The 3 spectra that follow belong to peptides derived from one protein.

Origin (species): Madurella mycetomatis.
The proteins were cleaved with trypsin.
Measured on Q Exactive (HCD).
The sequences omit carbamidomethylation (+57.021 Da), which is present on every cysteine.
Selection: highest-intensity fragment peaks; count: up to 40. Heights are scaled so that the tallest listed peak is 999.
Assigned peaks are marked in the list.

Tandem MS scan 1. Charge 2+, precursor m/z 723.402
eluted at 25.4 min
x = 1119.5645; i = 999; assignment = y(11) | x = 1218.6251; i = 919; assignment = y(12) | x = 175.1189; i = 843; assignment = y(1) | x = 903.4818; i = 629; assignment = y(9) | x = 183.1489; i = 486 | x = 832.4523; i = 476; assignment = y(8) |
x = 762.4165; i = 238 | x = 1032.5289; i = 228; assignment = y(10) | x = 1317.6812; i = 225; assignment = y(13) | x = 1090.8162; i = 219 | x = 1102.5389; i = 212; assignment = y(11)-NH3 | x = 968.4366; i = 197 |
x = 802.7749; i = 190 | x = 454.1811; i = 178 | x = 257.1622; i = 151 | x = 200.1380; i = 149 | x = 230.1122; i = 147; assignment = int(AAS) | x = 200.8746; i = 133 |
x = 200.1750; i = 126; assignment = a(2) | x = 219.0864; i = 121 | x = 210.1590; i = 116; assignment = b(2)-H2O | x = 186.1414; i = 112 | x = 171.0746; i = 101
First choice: KVVSEAASTVLADR [99%]

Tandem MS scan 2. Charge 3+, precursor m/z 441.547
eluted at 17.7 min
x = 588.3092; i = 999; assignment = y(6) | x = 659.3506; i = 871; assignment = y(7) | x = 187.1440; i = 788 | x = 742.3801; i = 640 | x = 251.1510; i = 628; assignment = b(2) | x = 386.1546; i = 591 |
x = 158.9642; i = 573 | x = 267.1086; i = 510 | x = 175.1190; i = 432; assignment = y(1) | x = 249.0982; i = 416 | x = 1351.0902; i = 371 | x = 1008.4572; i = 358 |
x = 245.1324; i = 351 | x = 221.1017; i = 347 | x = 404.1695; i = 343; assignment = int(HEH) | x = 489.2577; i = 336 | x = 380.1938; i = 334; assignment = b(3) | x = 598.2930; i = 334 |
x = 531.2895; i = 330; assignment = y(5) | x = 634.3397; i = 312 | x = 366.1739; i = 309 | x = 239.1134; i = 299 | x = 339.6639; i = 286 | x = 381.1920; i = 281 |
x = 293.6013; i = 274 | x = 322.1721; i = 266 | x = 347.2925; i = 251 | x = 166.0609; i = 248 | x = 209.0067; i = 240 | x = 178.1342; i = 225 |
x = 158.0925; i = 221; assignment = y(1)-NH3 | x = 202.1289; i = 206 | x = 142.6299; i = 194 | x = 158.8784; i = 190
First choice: LHEHM(+15.99)AGGGLER [98%]

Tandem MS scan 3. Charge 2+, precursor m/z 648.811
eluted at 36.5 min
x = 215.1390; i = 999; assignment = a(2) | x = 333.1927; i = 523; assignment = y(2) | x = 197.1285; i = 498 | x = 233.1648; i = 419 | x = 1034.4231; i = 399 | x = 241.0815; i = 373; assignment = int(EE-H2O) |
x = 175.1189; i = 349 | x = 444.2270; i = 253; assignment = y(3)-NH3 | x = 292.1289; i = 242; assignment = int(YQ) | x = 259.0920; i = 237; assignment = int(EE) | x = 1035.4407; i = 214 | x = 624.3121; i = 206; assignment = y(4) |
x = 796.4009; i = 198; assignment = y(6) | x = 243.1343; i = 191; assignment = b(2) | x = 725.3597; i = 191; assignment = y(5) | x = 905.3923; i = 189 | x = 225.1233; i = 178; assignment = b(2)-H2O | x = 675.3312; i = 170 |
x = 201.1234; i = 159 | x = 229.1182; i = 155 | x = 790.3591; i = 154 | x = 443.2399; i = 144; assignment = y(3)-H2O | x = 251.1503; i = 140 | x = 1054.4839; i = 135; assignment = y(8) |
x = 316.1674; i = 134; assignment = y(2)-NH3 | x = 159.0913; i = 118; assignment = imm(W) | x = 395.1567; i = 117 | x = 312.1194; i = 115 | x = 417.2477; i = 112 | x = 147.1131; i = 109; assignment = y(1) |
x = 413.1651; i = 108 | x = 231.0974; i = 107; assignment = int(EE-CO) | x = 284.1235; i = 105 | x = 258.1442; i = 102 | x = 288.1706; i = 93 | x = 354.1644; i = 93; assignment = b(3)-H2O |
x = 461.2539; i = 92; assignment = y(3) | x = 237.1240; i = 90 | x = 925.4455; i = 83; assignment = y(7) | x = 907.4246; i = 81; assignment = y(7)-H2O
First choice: ELEEATYQWK [99%]

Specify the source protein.
dynamin GTPase (MMYC01_204436, A0A175W5Q6).

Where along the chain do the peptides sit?
ELEEATYQWK (522-531), KVVSEAASTVLADR (668-681), LHEHMAGGGLER (852-863).

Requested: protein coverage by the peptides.
4% of the protein: 36 of 917 residues.